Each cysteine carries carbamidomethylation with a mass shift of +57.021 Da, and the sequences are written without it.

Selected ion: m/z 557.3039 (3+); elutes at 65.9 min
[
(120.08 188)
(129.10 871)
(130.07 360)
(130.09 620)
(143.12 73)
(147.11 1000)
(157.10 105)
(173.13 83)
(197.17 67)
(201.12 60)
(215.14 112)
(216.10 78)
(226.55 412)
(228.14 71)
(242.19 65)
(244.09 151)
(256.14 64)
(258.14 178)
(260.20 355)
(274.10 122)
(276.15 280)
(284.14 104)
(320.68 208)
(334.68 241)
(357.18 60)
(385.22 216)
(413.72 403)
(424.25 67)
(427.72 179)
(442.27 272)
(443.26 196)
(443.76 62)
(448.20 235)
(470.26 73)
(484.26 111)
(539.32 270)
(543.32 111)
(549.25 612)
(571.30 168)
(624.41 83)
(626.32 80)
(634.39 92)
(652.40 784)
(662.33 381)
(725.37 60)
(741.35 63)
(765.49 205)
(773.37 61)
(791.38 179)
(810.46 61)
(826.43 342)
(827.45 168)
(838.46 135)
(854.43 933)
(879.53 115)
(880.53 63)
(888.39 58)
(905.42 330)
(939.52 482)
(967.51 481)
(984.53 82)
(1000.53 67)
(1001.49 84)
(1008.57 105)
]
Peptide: KAIEPLLNELTGDEK - very high, 99%
Calculated monoisotopic mass: 1668.8934 Da
Mass error: -2.1 ppm
Bond coverage: 10 of 14
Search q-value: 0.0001
Protein match: Chaperonin GroEL (groEL, H9U9J6)
Residues: 422-436
Taxon: Fervidobacterium pennivorans
Neutral mass: 1668.890 Da
Explained peaks: y1-H2O (129.10) | y1-NH3 (130.09) | y1 (147.11) | internal LT (215.14) | internal NE-CO (216.10) | internal LN (228.14) | internal NE (244.09) | y2-H2O (258.14) | internal TGD (274.10) | y2 (276.15) | internal LNE (357.18) | b4-H2O (424.25) | b4 (442.27) | y4 (448.20) | internal LLNE (470.26) | b5 (539.32) | y5 (549.25) | a6 (624.41) | b6-H2O (634.39) | b6 (652.40) | y6 (662.33) | b7 (765.49) | y7-H2O (773.37) | y7 (791.38) | b8 (879.53) | y8-NH3 (888.39) | y8 (905.42) | b9 (1008.57)

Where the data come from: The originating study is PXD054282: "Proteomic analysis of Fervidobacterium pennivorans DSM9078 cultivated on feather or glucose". Sampled organism(s): Fervidobacterium pennivorans DSM 9078. Recorded for this sample: strain: DSM 9078; genome: CP003260. The enzyme used for digestion was trypsin. The mass spectrometer used for acquisition was Orbitrap Exploris 480.